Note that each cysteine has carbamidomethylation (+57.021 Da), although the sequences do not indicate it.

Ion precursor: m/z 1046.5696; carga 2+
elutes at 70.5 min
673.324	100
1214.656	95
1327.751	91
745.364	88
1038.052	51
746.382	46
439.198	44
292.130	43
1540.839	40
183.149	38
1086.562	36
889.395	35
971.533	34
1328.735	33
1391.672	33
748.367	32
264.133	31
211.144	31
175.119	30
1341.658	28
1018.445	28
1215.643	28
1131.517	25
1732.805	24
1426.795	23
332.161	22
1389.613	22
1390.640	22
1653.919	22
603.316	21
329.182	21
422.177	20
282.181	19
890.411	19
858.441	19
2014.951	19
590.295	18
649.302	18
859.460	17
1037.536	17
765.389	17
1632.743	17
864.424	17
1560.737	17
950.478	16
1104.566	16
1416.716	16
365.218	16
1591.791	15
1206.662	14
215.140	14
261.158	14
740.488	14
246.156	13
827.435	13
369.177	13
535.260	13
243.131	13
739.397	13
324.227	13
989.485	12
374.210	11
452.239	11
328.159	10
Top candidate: QYFINVIKDLIPWSEAR
Posterior probability: 99%
Could also be: none in contention
Elemental formula: C99H150N24O26; Share of listed intensity explained: 52%; Bond coverage: 13 of 16; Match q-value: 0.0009; Observed mass: 2091.125 Da
Annotated peaks:
673.324	100 = ?
1214.656	95 = y10+
1327.751	91 = y11+
745.364	88 = y6+
1038.052	51 = prec-NH3++
746.382	46 = ?
439.198	44 = b3+
292.130	43 = b2+
1540.839	40 = y13+
183.149	38 = internal IP-CO
1086.562	36 = y9+
889.395	35 = ?
971.533	34 = y8+
1328.735	33 = ?
1391.672	33 = ?
748.367	32 = b6-NH3+
264.133	31 = a2+
211.144	31 = internal IP
175.119	30 = y1+
1341.658	28 = ?
1018.445	28 = ?
1215.643	28 = ?
1131.517	25 = ?
1732.805	24 = ?
1426.795	23 = y12+
332.161	22 = ?
1389.613	22 = ?
1390.640	22 = ?
1653.919	22 = y14+
603.316	21 = ?
329.182	21 = ?
422.177	20 = b3-NH3+
282.181	19 = ?
890.411	19 = ?
858.441	19 = y7+
2014.951	19 = ?
590.295	18 = ?
649.302	18 = b5-NH3+
859.460	17 = b14++
1037.536	17 = ?
765.389	17 = b6+
1632.743	17 = ?
864.424	17 = ?
1560.737	17 = ?
950.478	16 = ?
1104.566	16 = b9-NH3+
1416.716	16 = ?
365.218	16 = ?
1591.791	15 = ?
1206.662	14 = ?
215.140	14 = ?
261.158	14 = internal FI
740.488	14 = ?
246.156	13 = y2+
827.435	13 = ?
369.177	13 = ?
535.260	13 = b4-NH3+
243.131	13 = ?
739.397	13 = ?
324.227	13 = internal LIP
989.485	12 = ?
374.210	11 = ?
452.239	11 = ?
328.159	10 = ?

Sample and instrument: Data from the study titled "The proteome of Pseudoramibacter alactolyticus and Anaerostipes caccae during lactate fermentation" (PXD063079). Species listed for the study: Anaerostipes caccae and Pseudoramibacter alactolyticus. Conditions of this sample: material: cells; time: mid-exponential phase. Digestion enzyme: trypsin. MS2 spectra: HCD, acquired on Q Exactive.